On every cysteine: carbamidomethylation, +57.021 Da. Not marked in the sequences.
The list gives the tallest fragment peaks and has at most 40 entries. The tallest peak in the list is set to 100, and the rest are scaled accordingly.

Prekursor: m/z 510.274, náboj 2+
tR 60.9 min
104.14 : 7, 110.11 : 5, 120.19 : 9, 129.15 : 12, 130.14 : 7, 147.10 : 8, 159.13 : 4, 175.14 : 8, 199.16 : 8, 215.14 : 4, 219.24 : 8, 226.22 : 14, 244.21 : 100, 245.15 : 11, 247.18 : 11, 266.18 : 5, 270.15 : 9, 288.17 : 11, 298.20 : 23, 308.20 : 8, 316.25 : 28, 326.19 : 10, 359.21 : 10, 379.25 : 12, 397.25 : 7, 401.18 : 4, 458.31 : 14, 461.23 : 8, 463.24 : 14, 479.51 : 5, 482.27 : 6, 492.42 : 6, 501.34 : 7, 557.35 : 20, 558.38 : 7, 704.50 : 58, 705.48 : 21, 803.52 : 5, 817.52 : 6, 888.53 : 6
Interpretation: (fo)-TSVFVVDPK [0.85]
Chemical formula: C47H74N10O15
Matched intensity: 72%
Bonds covered: 7 of 8
Neutral mass: 1018.533 Da
Order not shown by the fragments: T1-S2
Interpreted peaks: imm F at 120.19; y1-18 at 129.15; y1 at 147.10; b2-18 at 199.16; y2-18 at 226.22; y2 at 244.21; y5-18^2+ at 270.15; a3 at 288.17; b3-18 at 298.20; b3 at 316.25; y3 at 359.21; y4 at 458.31; b4 at 463.24; precursor-18^2+ at 501.34; y5 at 557.35; y5 iso1 at 558.38; y6 at 704.50; y6 iso1 at 705.48; y7 at 803.52

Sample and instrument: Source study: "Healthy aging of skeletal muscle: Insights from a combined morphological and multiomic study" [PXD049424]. Sampled organism(s): Homo sapiens. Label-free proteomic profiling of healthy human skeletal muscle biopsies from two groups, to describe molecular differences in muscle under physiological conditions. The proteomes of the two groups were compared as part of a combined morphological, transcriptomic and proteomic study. The sample: material: skeletal muscle biopsy; clinical group: healthy (no neuromuscular disorder); extract: whole tissue protein lysate, tryptic digest. Digested with trypsin. MS/MS on Orbitrap Fusion Lumos, fragmentation by HCD. Low-resolution MS/MS; allow 0.5 m/z on fragment masses.